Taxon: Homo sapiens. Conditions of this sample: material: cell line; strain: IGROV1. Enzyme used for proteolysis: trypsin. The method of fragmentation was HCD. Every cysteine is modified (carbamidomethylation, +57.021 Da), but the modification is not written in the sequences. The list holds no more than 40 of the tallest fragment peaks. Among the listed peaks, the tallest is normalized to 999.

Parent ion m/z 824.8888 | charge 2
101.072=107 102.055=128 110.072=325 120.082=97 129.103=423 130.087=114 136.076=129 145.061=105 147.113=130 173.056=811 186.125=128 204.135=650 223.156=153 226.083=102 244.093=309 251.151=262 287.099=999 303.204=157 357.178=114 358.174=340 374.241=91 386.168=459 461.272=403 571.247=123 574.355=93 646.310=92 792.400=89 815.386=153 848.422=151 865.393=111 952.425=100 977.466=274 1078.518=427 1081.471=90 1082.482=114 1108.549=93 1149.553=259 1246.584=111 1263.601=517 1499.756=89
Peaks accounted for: 102.055 E immonium, 129.103 y1-H2O, 130.087 y1-NH3, 145.061 a1, 147.113 y1, 173.056 b1, 186.125 y2-H2O, 204.135 y2, 226.083 int EN-H2O, 244.093 int EN, 287.099 b2, 303.204 y3, 358.174 a3, 374.241 y4, 386.168 b3, 461.272 y5, 571.247 b5, 574.355 y6, 848.422 y8, 977.466 y9, 1078.518 y10, 1149.553 y11, 1246.584 y12-NH3, 1263.601 y12
Leading candidate: (+43.01)-ENVNATENCISAVGK (confidence 99%)
Formula: C65H109N21O27S
Calculated mass: 1647.7522 Da
Intensity explained: 78%
Protein match: Importin-5 (IPO5, O00410)
Taxon: Homo sapiens
Precursor neutral mass: 1647.763 Da